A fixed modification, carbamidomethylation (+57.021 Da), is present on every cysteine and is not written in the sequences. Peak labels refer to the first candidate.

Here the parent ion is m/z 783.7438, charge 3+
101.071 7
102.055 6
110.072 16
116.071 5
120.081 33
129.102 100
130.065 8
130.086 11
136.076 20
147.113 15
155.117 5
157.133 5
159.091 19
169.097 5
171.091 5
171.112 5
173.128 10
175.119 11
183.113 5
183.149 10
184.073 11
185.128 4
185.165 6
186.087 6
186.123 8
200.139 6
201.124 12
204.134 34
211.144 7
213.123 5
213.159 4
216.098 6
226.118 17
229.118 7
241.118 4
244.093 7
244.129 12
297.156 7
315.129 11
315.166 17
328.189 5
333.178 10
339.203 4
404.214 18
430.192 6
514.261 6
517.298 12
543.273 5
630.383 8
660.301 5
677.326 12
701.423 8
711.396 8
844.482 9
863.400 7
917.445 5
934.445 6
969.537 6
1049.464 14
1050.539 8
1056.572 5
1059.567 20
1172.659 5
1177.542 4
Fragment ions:
m/z 147.113: y1
m/z 204.134: y2
m/z 333.178: y3
m/z 404.214: y4
m/z 517.298: y5
m/z 630.383: y6
m/z 701.423: y7
m/z 844.482: y8
m/z 1059.567: y10
m/z 1172.659: y11
m/z 200.139: b2
m/z 514.261: b5
m/z 677.326: b6
m/z 863.400: b7
m/z 934.445: b8
m/z 1049.464: b9
m/z 129.102: y1-18
m/z 130.086: y1-17
m/z 186.123: y2-18
m/z 315.166: y3-18
m/z 183.113: b2-17
m/z 297.156: b3-17
m/z 660.301: b6-17
m/z 157.133: internal AL-28
m/z 173.128: internal IS-28
m/z 185.128: internal AL
m/z 186.087: internal AN
m/z 201.124: internal IS
m/z 216.098: internal SQ
m/z 244.093: internal NE
m/z 244.129: internal DK
m/z 315.129: internal ANE
m/z 328.189: internal E(+14.02)AL
m/z 430.192: internal SQE(+14.02)A
m/z 101.071: imm(Q)
m/z 102.055: imm(E)
m/z 136.076: imm(Y)
m/z 159.091: imm(W)
Likeliest peptide: KANEAYWADKISQE(+14.02)ALLAEGK 90%
Elemental formula: C105H165N27O34 | Mass error: +3.5 ppm | Matched intensity: 70% | Backbone bonds with an ion: 16 of 20 | Protein match: 5-methyltetrahydropteroyltriglutamate--homocysteine S-methyltransferase (met-8, Q1K5P6) | Organism: Neurospora crassa | Order taken from the database: K1-A2, N3-A5, S12-Q13

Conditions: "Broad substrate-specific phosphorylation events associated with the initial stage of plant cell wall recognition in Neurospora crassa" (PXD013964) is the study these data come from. The origin of the sample is Neurospora crassa. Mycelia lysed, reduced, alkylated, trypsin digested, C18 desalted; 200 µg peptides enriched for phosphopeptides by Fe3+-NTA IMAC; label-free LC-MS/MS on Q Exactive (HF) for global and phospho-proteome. Enzyme used for proteolysis: trypsin.